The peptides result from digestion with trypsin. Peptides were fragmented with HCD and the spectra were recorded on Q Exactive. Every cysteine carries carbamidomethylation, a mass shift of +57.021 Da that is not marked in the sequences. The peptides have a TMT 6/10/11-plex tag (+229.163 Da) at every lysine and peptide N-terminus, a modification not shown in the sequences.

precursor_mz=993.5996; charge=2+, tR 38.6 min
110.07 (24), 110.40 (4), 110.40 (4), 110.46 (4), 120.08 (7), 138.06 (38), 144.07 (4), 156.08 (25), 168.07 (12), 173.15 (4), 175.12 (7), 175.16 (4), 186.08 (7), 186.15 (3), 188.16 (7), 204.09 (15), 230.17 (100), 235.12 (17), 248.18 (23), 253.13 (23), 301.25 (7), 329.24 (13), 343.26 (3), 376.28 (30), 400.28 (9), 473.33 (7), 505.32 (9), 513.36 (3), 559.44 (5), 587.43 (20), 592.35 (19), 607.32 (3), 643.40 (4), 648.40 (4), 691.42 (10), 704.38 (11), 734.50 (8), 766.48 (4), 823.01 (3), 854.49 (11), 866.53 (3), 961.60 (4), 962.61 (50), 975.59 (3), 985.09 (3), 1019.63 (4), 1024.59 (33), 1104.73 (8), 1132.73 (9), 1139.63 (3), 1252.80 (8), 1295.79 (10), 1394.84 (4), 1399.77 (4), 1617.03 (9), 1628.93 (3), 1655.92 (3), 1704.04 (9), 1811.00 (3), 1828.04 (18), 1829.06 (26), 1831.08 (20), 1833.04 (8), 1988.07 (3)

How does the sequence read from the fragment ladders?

Taking the precursor at m/z 993.5996 with its charge of 2+, we get a neutral mass of 1985.185 Da.

For the y series, read from the C-terminus and start from water plus a proton (19.018):
y1 376.28: +357.26 = K(+229.16)
y2 505.32: +129.04 = E
y3 592.35: +87.03 = S
y4 691.42: +99.07 = V
y5 854.49: +163.07 = Y
y7 1024.59: +170.10 = possibly A + V, or G + L/I
y8 1139.63: +115.04 = D
y10 1399.77: +260.14 = possibly F + L/I
From the final y ion to the whole peptide (MH+): 586.42 = K(+229.16) with the terminal +229.16

b series (read from the N-terminus; start 1.007, a proton):
b1 587.43: +586.42 = K(+229.16) with the terminal +229.16
b2 734.50: +147.07 = F
b4 962.61: +228.11 = possibly D + L/I, or E + V, or M + P
b5 1019.63: +57.02 = G
b6 1132.73: +113.10 = L/I
b7 1295.79: +163.06 = Y
b8 1394.84: +99.05 = V
MH+ - H2O - last b ion: 573.34 = a gap of unknown composition

Joining the ladders at b 734.50 and y 1139.63: 113.07 = L/I

Match: KFLDGIYVSEK, calculated mass 1985.181 Da. The mass differences alone cannot distinguish L from I.

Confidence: very high
What each peak is: intact tag = 230.17 | b(4) = 962.61 | y(7) = 1024.59 | y(1) = 376.28 | b(1) = 587.43 | y(3) = 592.35 | y(5) = 854.49 | b(7) = 1295.79 | y(4) = 691.42 | b(6) = 1132.73 | y(2) = 505.32 | b(2) = 734.50 | a(6) = 1104.73 | imm F = 120.08 | a(1) = 559.44 | y(10) = 1399.77 | b(5) = 1019.63 | b(8) = 1394.84 | b(7)^2+ = 648.40 | prec-NH3^2+ = 985.09 | y(8) = 1139.63